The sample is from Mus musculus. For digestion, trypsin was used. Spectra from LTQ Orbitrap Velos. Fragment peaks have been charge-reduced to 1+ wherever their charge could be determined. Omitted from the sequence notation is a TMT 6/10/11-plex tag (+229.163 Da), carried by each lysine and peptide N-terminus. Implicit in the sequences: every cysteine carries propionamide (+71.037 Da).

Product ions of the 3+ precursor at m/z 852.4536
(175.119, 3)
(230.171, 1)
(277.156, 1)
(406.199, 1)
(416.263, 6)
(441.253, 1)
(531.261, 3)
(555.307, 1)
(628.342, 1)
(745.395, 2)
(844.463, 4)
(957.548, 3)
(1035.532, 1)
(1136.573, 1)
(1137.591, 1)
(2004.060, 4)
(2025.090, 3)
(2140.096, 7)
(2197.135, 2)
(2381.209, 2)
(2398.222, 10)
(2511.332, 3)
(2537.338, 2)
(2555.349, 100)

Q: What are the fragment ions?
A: y1+ = 175.119, cleaved tag = 230.171, y3+ = 416.263, y7++ = 441.253, b3+ = 531.261, y5+ = 628.342, b5+ = 745.395, b6+ = 844.463, b7+ = 957.548, y9-NH3+ = 1035.532, b18+ = 2140.096, y20+ = 2197.135, precursor+ = 2555.349

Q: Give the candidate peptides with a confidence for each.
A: {"EGDTLVLTCAVTGNPRPN(+0.98)QIR": "fairly confident, 95%"}

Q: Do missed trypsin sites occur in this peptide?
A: None present.

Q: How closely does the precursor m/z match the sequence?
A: m/z (calc) = 852.4532; error = +0.5 ppm.